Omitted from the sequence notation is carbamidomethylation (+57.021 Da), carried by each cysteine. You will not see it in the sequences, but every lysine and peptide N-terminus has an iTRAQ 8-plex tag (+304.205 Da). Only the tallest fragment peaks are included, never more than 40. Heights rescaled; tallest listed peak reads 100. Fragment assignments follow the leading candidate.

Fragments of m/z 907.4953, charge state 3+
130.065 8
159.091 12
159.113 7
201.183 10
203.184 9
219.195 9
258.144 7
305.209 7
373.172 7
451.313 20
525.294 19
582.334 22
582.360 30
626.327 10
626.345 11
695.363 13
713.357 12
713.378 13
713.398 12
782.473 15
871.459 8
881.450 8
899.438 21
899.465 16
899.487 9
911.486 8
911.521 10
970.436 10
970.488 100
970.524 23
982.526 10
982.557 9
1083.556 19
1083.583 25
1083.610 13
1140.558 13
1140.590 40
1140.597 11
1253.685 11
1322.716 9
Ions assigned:
451.31: y1
582.36: y2
782.47: y4
911.52: y5
982.56: y6
525.29: b2
626.35: b3
713.38: b4
899.47: b5
970.49: b6
1083.58: b7
1140.60: b8
1253.69: b9
695.36: b4-18
881.45: b5-18
1322.72: b10-18
871.46: a5
258.14: int GLS
373.17: int SVAD
159.09: imm. W
Best match: GYTSWAIGLSVADLAESIMK (high)
PTMs: only the fixed ones | Theoretical neutral mass: 2719.4716 Da | Error: -2.8 ppm | Explained intensity: 57% | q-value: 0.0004 | Organism: Felis catus | Order taken from the database: G1-Y2, S10-L14, S17-I18

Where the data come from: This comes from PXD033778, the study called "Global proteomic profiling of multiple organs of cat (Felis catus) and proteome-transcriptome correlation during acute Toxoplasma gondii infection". Organism: Felis catus. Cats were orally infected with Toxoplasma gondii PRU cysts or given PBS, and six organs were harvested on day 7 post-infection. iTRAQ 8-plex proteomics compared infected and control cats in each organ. Experimental condition: time: 7 days post-infection. Proteins were proteolysed with trypsin. Data acquired on TripleTOF 5600.